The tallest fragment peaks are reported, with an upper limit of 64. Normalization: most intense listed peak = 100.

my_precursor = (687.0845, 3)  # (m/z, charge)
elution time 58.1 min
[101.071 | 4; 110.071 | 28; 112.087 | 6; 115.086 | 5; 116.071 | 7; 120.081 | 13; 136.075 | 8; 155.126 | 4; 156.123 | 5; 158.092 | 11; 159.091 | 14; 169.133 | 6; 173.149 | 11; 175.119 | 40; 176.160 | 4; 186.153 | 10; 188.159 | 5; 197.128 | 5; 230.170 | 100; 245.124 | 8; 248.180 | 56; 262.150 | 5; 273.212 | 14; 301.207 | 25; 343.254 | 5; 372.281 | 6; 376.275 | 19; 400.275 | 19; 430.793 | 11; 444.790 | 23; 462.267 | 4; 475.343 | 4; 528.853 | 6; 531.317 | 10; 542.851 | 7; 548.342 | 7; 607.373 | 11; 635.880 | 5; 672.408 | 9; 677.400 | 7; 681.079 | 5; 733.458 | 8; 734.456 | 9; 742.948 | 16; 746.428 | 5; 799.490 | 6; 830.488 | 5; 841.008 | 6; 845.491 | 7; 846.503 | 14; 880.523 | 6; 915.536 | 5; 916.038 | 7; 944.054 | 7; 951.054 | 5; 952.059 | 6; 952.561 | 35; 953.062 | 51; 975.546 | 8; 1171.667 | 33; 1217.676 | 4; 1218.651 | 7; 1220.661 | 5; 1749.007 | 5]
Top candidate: (+229.16)-AVMK(+229.16)PVEGTILTVSR (confidence 0.99)
Molecular formula: C86[13C]8H165N21[15N]2O25S
Calculated mass: 2058.2277 Da
Precursor error: +1.9 ppm
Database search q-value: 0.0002
Interpreted peaks: 112.087: imm R-NH3; 158.092: y1-NH3; 175.119: y1; 230.170: tag ion; 245.124: y2-NH3; 262.150: y2; 273.212: a1; 301.207: b1; 372.281: a2; 400.275: b2; 444.790: b4^2; 462.267: y4; 531.317: b3; 542.851: b6^2; 607.373: b7^2; 635.880: b8^2; 677.400: b9-H2O^2; 681.079: parent-H2O^3; 742.948: b10^2; 799.490: b11^2; 830.488: y13^2; 841.008: b12-H2O^2; 846.503: y8; 975.546: y9; 1171.667: y11

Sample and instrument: The digestion used trypsin. Mass spectrometer: Q Exactive. Fragmentation method: HCD.